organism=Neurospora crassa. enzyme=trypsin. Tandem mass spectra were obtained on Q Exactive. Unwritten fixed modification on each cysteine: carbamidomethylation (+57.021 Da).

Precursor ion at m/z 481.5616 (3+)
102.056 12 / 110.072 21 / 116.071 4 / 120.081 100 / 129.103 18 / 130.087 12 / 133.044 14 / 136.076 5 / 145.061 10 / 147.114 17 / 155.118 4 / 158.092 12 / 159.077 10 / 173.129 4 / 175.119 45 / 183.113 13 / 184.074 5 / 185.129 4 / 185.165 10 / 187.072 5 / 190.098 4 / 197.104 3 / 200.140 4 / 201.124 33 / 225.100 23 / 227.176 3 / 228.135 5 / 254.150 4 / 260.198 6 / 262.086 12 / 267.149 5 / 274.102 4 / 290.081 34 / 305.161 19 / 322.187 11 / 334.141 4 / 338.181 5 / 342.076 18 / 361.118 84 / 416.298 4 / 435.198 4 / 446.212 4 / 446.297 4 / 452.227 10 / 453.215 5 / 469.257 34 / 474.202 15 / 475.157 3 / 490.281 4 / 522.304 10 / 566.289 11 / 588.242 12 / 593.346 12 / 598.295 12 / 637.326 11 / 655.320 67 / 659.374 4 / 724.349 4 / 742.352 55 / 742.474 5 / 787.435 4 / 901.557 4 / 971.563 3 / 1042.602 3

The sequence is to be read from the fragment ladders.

Precursor neutral mass is 1441.663 Da (m/z 481.5616, charge state 3+).

Reading the y ions from the C-terminus, with water plus a proton (19.018) as the start:
y1 175.119: +156.101 = R
y2 322.187: +147.068 = F
y3 469.257: +147.070 = F
y4 598.295: +129.038 = E
y5 655.320: +57.025 = G
y6 742.352: +87.032 = S
The whole peptide (MH+) lies 700.32 above the last y ion, matching residues left unassigned

b series, read from the N-terminus, starting from a proton (1.007):
b2 290.081: +289.074 = maybe C(+57.02) + E; order not shown
b3 361.118: +71.037 = A
b4 474.202: +113.084 = L/I
b5 588.242: +114.040 = N

Joining the ladders at b 588.242 and y 742.352: 113.08 = L/I

These steps get as far as [289.074]ALNLSGEFFR, leaving the gaps open. Mass does not tell L from I, so L stands for either.

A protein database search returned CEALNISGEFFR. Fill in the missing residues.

289.074: C[+57.0215]E, 289.073 by calculation
Whole peptide: calculated 1441.666 Da, measured 1441.663.

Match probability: 0.99
Ions assigned:
102.056,E immonium
120.081,F immonium
133.044,a1
145.061,SG internal
158.092,y1-NH3
159.077,GE-CO internal
173.129,IS-CO internal
175.119,y1
183.113,IS-H2O internal
185.129,AL internal
187.072,GE internal
200.140,LN-CO internal
201.124,IS internal
228.135,LN internal
262.086,a2
274.102,SGE internal
290.081,b2
305.161,y2-NH3
322.187,y2
334.141,GEF internal
361.118,b3
452.227,y3-NH3
469.257,y3
474.202,b4
588.242,b5
598.295,y4
655.320,y5
742.352,y6